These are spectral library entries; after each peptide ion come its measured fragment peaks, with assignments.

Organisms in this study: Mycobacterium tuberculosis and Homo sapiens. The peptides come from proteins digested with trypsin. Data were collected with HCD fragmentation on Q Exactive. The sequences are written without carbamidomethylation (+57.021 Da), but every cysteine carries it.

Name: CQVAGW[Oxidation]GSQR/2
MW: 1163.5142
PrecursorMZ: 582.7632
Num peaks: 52
101.071 42 immonium Q
104.495 30
110.071 44
116.016 60
124.858 27
125.662 53
125.673 39
129.102 169
131.271 27
133.043 578 a1
144.011 67
158.092 42 y1-NH3
161.037 118
175.087 34
175.119 250 y1
178.064 936
181.060 282
193.796 26
198.087 197
234.123 42
260.099 39
271.084 124 b2-H2O
272.068 328 b2-NH3
289.096 999 b2
299.171 30 int(QVA)
340.889 30
343.142 67
371.132 98
388.163 299 b3
390.210 39 y3
401.284 34
430.203 58 y4-NH3
447.229 192 y4
472.813 31
481.214 47
502.663 59
571.258 36
614.268 45
631.295 696 y5-H2O
649.300 112 y5
688.312 131 y6-H2O
689.303 56 y6-NH3
706.325 644 y6
758.045 37
759.347 134 y7-H2O
777.361 930 y7
859.411 47 y8-NH3
876.432 700 y8
878.413 48
939.322 41
946.198 38
987.464 59 y9-NH3
ID confidence: probable

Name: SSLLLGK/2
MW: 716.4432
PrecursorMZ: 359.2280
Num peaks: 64
101.071 141
102.055 216
104.053 104
110.071 163
112.087 114
115.086 143
120.081 403
123.080 124
129.065 172
129.102 999 y1-H2O
130.065 99
130.086 539 y1-NH3
131.069 99
132.080 118
133.085 276
136.075 451
142.122 173
143.117 199
147.076 312 a2
147.101 127
147.112 779 y1
152.107 109
155.118 111
157.133 184
158.092 275
159.091 290
159.112 215
169.085 107
169.133 104
170.060 220
173.128 539
175.071 117 b2
175.118 727
183.113 143
185.165 109
186.123 112 y2-H2O
187.144 240
197.129 127
199.180 301
200.139 376
201.123 252
203.102 134
204.134 581 y2
215.138 217
227.174 214
231.097 439
242.150 119
243.133 122
260.195 377
267.159 395
270.144 102 b3-H2O
271.175 115
317.217 409 y3
340.210 124
344.180 318
373.278 129
416.257 145
430.301 301 y4
502.324 128
529.344 256
535.260 139
543.381 133 y5
603.370 251
616.376 775
ID confidence: secure

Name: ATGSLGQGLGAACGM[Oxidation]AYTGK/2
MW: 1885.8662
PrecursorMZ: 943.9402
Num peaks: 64
126.055 323
127.039 620
129.102 119 y1-H2O
138.055 999
145.049 473
147.113 124 y1
163.060 328
168.065 347
173.092 130 b2
175.119 125
186.075 125
204.086 615
204.134 311 y2
212.103 135 b3-H2O
240.132 124
272.125 227
299.135 307 b4-H2O
299.168 160 int(LGQ)
305.182 518 y3
317.145 262 b4
339.165 117
357.177 116
394.209 123
412.218 137 b5-H2O
468.243 361 y4
503.582 124
503.641 209
503.697 172
539.279 274 y5
544.269 265
544.604 213
615.298 109 b7
679.339 138 y7-CH4SO
743.331 138 y7
785.872 129 y16^2
800.896 112
807.388 336
815.901 908
839.378 229
847.897 579
849.382 203 y18-NH3^2
875.913 125
876.424 445 y19-CH4SO^2
876.915 335
903.363 353 y8
907.915 327
908.426 423 y19^2
910.400 246 y9-CH4SO
974.401 322 y9
977.458 132
1038.468 481 y11-CH4SO
1085.545 383
1090.495 111
1090.982 235
1102.465 861 y11
1172.571 135
1208.581 446
1220.528 120
1221.031 417
1252.517 239
1272.552 403 y13
1274.547 120
1393.615 219
1457.619 222
ID confidence: secure

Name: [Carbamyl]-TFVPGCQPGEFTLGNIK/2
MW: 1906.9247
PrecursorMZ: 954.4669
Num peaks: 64
101.071 39 immonium Q
120.081 999 immonium F
127.050 26
127.087 40 int(PG-CO)
129.102 34 y1-H2O
133.043 65 immonium C(cam)
138.055 32
145.060 31 b1
147.101 40
147.113 55 y1
155.081 65 int(PG)
172.107 29
173.092 36
178.064 29
190.118 27
217.081 37
219.149 47
221.128 98 int(FT-CO)
249.123 139 int(FT)
260.195 36 y2
274.118 853 b2-H2O
276.131 28
284.123 42 int(PGE)
285.154 31 int(LGN)
287.117 48
289.096 63 int(CQ)
292.128 273 b2
303.201 25
315.111 176 int(PGC)
332.138 113
352.161 90
363.202 45 a3
391.196 60 b3
415.174 55
431.192 34 int(PGEF)
431.259 84 y4
443.170 293 int(PGCQ)
473.170 44
492.142 32
514.229 32
544.346 54 y5
619.262 40
645.402 52
696.298 30
726.286 55
759.372 238 y14^2
792.467 72 y7
816.383 31
873.348 34
907.390 51
909.416 26
929.483 60
974.399 39
978.512 36 y9
1057.551 30
1058.550 33 y10-NH3
1059.525 31
1075.575 472 y10
1087.477 30
1186.612 52 y11-NH3
1203.623 27 y11
1258.546 46
1371.613 29
1517.736 270 y14
ID confidence: probable